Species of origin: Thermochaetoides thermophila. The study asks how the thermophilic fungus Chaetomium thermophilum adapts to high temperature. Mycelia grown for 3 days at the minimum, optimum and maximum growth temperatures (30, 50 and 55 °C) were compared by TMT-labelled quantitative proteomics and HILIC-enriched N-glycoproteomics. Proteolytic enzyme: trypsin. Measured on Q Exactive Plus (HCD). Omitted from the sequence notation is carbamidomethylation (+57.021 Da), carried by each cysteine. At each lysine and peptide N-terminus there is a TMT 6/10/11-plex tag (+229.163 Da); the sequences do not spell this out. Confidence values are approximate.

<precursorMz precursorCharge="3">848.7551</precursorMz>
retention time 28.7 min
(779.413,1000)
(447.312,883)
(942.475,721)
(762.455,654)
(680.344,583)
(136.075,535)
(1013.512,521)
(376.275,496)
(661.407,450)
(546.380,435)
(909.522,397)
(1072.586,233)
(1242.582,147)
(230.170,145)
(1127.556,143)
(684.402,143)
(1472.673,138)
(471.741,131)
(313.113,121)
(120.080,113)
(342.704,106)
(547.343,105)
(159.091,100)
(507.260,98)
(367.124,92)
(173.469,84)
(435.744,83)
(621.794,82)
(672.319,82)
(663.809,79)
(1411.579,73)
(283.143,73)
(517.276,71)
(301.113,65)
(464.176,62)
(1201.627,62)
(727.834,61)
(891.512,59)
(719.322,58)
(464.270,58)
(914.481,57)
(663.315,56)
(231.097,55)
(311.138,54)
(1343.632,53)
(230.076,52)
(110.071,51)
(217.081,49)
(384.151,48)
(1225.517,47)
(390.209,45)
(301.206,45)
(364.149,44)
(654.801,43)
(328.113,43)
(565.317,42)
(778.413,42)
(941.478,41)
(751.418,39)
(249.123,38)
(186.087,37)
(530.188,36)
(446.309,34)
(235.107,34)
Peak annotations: 376.275 y1 +K; 447.312 y2 +A; 546.380 y3 +V; 661.407 y4 +D; 762.455 y5 +T; 909.522 y6 +F; 1072.586 y7 +Y; 1201.627 y8 +E; 301.206 b1 +A; 464.270 b2 +Y; 565.317 b3 +T; 680.344 b4 +D; 779.413 b5 +V; 942.475 b6 +Y; 1013.512 b7 +A; 1127.556 b8 +N; 1242.582 b9 +D; 1343.632 b10 +T; 1472.673 b11 +E; 891.512 y6-H2O; 751.418 a5; 914.481 a6; 186.087 int AN; 217.081 int TD; 230.076 int ND; 231.097 int TE; 235.107 int YA; 249.123 int FT; 283.143 int YF-CO; 301.113 int AND; 311.138 int YF; 364.149 int FTD; 464.176 int YAND; 120.080 Imm-F; 136.075 Imm-Y; 230.170 whole tag
Ranked matches:
1. AYTDVYANDTEYFTDVAK, probability 0.99
Modifications: only the fixed ones | Intensity explained: 81% | Backbone bonds with an ion: 17 of 17 | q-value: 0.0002 | Protein match: 5-methyltetrahydropteroyltriglutamate-homocysteine S-methyltransferase-like protein (CTHT_0007760, G0RYS8) | Protein positions: 169-186 | Observed mass: 2543.243 Da | Residues the ladder does not order: none